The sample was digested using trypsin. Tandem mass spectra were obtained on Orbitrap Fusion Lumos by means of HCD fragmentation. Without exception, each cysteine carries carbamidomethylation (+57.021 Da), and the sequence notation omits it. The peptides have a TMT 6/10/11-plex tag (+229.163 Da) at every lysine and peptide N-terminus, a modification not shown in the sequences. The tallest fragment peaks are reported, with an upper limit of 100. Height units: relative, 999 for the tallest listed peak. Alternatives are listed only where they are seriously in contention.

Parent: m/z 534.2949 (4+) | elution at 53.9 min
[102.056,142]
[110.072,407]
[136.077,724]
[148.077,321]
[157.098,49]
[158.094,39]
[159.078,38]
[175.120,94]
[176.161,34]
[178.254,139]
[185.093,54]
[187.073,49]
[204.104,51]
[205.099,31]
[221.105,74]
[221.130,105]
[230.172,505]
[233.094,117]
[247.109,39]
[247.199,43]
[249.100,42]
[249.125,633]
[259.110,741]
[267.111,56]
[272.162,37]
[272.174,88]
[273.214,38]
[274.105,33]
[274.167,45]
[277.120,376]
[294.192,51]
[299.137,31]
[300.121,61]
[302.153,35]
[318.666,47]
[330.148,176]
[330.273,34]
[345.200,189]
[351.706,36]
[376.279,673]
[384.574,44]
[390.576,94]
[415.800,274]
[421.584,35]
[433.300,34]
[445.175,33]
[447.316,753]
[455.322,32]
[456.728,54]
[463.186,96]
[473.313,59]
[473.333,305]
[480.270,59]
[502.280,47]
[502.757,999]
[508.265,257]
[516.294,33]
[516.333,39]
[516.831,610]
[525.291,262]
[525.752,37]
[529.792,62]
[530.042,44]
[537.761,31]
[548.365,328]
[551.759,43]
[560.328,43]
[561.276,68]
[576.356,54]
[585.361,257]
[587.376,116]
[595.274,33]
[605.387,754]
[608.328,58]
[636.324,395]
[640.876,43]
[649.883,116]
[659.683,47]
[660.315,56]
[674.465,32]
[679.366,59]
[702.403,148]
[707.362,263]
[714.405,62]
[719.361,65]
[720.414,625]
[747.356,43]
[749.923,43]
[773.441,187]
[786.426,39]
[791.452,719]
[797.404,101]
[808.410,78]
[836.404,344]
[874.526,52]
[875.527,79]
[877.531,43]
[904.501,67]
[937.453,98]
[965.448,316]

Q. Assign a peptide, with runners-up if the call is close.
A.
- DYQAEEHSDKPK, high, 99%

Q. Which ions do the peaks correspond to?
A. 102.06 -> immonium E | 110.07 -> immonium H | 136.08 -> immonium Y | 230.17 -> whole tag | 345.20 -> b1 | 376.28 -> y1 | 390.58 -> y6+++ | 415.80 -> y3++ | 455.32 -> y2-H2O | 473.31 -> y4++ | 473.33 -> y2 | 480.27 -> a2 | 508.27 -> b2 | 516.83 -> y5++ | 529.79 -> parent-H2O++++ | 530.04 -> parent-NH3++++ | 551.76 -> b7++ | 560.33 -> int(SDK) | 576.36 -> y6-H2O++ | 585.36 -> y6++ | 595.27 -> b8++ | 608.33 -> a3 | 636.32 -> b3 | 640.88 -> y7-H2O++ | 649.88 -> y7++ | 679.37 -> a4 | 707.36 -> b4 | 714.41 -> y8++ | 749.92 -> y9++ | 808.41 -> a5 | 836.40 -> b5 | 937.45 -> a6 | 965.45 -> b6

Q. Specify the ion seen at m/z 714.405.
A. The peak at m/z 714.405 belongs to y8++, i.e. the last 8 residues (EEHSDKPK), charge 2+.

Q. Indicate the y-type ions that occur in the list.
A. y1, y2, y3, y4, y5, y6, y7, y8 and y9.

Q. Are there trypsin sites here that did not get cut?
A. None present.